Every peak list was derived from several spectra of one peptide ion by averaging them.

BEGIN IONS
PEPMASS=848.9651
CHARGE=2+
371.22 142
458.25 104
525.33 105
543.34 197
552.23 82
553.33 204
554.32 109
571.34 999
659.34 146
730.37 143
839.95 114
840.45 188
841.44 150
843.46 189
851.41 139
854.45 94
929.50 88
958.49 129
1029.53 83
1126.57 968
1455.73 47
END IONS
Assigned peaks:
659.34: y_7
730.37: y_8
843.46: y_9
958.49: y_10
1029.53: y_11
1126.57: y_12
1455.73: y_15
371.22: b_3
458.25: b_4
571.34: b_5
854.45: b_8
553.33: b_5-H2O
543.34: a_5
839.95: p-H2O(2+)
840.45: p-H2O(2+) iso1
Candidates:
  KLESLPADLAAAVEGGR	99%
Molecular formula: C73H125N21O25 | Calculated monoisotopic mass: 1695.9155 Da | Order not shown by the fragments: K1-L2, A11-R17

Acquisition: The sample was obtained from Zea mays. Acquired with CID fragmentation.